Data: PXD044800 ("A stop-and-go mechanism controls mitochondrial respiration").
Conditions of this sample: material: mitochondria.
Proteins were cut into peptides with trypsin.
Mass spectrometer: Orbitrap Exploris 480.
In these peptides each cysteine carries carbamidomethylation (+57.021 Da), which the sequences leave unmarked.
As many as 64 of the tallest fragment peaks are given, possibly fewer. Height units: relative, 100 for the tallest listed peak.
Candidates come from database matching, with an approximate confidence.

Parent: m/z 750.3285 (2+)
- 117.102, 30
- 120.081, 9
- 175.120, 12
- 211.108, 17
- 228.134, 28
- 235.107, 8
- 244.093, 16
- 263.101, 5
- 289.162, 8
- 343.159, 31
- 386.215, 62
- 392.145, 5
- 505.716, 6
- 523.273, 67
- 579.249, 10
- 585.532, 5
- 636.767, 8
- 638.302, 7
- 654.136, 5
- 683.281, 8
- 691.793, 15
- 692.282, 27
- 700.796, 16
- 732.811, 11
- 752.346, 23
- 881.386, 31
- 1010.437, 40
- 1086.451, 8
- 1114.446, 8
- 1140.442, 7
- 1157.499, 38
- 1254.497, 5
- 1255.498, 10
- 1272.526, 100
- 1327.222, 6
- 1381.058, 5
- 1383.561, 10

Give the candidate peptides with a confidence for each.
VQDFEENDHPNR
Certainty: high, 99%

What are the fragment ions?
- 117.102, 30 [?]
- 120.081, 9 [imm(F)]
- 175.120, 12 [y1]
- 211.108, 17 [b2-NH3]
- 228.134, 28 [b2]
- 235.107, 8 [internal-DF-CO]
- 244.093, 16 [internal-QD]
- 263.101, 5 [internal-DF]
- 289.162, 8 [y2]
- 343.159, 31 [b3]
- 386.215, 62 [y3]
- 392.145, 5 [internal-DFE]
- 505.716, 6 [y8++]
- 523.273, 67 [y4]
- 579.249, 10 [y9++]
- 585.532, 5 [?]
- 636.767, 8 [y10++]
- 638.302, 7 [y5]
- 654.136, 5 [?]
- 683.281, 8 [?]
- 691.793, 15 [y11-H2O++]
- 692.282, 27 [y11-NH3++]
- 700.796, 16 [y11++]
- 732.811, 11 [?]
- 752.346, 23 [y6]
- 881.386, 31 [y7]
- 1010.437, 40 [y8]
- 1086.451, 8 [a9]
- 1114.446, 8 [b9]
- 1140.442, 7 [?]
- 1157.499, 38 [y9]
- 1254.497, 5 [?]
- 1255.498, 10 [y10-NH3]
- 1272.526, 100 [y10]
- 1327.222, 6 [?]
- 1381.058, 5 [?]
- 1383.561, 10 [y11-NH3]

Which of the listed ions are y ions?
y1, y2, y3, y4, y5, y6, y7, y8, y9, y10 and y11.

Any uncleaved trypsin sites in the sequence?
Zero missed sites.